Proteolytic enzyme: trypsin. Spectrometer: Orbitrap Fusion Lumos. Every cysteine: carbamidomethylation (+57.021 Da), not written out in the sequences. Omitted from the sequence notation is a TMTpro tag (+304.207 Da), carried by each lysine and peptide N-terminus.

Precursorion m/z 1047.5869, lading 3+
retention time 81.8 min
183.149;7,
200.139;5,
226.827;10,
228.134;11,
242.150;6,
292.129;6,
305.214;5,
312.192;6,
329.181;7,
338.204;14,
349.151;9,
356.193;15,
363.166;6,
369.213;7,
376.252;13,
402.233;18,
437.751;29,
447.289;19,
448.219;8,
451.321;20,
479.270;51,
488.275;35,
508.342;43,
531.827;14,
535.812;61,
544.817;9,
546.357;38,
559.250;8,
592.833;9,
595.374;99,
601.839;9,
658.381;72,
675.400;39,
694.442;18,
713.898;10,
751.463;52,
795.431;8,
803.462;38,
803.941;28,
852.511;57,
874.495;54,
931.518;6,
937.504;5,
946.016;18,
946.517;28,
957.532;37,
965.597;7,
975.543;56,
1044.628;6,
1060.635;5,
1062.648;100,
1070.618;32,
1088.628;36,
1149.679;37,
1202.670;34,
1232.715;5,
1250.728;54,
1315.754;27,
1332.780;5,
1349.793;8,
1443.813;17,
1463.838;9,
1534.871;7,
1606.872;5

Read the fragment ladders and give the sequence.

A neutral mass of 3139.739 Da follows from the precursor at m/z 1047.5869 with charge 3+.

Starting from water plus a proton (19.018), the y series reads from the C-terminus:
y1 451.321: +432.303 = K(+304.21)
y2 508.342: +57.021 = G
y3 595.374: +87.032 = S
y4 694.442: +99.068 = V
y5 751.463: +57.021 = G
y6 852.511: +101.048 = T
y7 965.597: +113.086 = L/I
y8 1062.648: +97.051 = P
y9 1149.679: +87.031 = S
y10 1250.728: +101.049 = T
y11 1349.793: +99.065 = V
y12 1463.838: +114.045 = N
y13 1534.871: +71.033 = A
Intact peptide (MH+) less the final y ion: 1605.88 = a gap (residues unknown)

We read the b series from the N-terminus, starting from a proton (1.007):
b1 376.252: +375.245 = A with the terminal +304.21
b2 447.289: +71.037 = A
b3 546.357: +99.068 = V
b4 675.400: +129.043 = E
b5 803.462: +128.062 = Q
b6 874.495: +71.033 = A
b7 975.543: +101.048 = T
b8 1088.628: +113.085 = L/I
b9 1202.670: +114.042 = N
b10 1315.754: +113.084 = L/I
b11 1443.813: +128.059 = Q
b12 1606.872: +163.059 = Y

Matched peptide: AAVEQATINLQYANVTSPITGVSGK. Calculated mass: 3139.737 Da. Telling L from I takes more than these masses.

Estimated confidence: 99%
Peaks accounted for: 451.321 -> y1 | 508.342 -> y2 | 595.374 -> y3 | 694.442 -> y4 | 751.463 -> y5 | 852.511 -> y6 | 965.597 -> y7 | 1062.648 -> y8 | 531.827 -> y8++ | 1149.679 -> y9 | 1250.728 -> y10 | 1349.793 -> y11 | 1463.838 -> y12 | 1534.871 -> y13 | 376.252 -> b1 | 447.289 -> b2 | 546.357 -> b3 | 675.400 -> b4 | 803.462 -> b5 | 874.495 -> b6 | 975.543 -> b7 | 1088.628 -> b8 | 1202.670 -> b9 | 1315.754 -> b10 | 1443.813 -> b11 | 1606.872 -> b12 | 1044.628 -> y8-H2O | 1232.715 -> y10-H2O | 1332.780 -> y11-NH3 | 957.532 -> b7-H2O | 1070.618 -> b8-H2O | 1060.635 -> a8 | 200.139 -> int IN-CO | 228.134 -> int IN | 242.150 -> int LQ | 292.129 -> int QY | 312.192 -> int PIT | 329.181 -> int TIN | 349.151 -> int YAN | 356.193 -> int NLQ | 363.166 -> int QYA | 369.213 -> int PITG | 448.219 -> int YANV | 305.214 -> intact tag